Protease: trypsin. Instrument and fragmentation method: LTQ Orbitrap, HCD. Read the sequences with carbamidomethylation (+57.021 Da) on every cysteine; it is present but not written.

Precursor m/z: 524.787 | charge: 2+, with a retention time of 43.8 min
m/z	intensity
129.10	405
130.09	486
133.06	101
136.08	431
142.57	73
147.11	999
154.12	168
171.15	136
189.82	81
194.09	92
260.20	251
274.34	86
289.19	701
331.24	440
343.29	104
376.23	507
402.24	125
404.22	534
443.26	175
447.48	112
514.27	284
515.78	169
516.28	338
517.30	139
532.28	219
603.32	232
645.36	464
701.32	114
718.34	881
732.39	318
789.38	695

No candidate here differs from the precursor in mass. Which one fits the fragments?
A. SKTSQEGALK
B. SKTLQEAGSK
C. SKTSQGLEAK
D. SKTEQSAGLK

A = SKTSQEGALK.

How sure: 95%
Fragment assignments: 147.11 y1 +K, 260.20 y2 +L, 331.24 y3 +A, 517.30 y5 +EG, 645.36 y6 +Q, 732.39 y7 +S, 404.22 b4, 532.28 b5 +Q, 718.34 b7 +EG, 789.38 b8 +A, 129.10 y1-H2O, 130.09 y1-NH3, 514.27 b5-H2O, 701.32 b7-NH3, 289.19 a3, 515.78 p-H2O++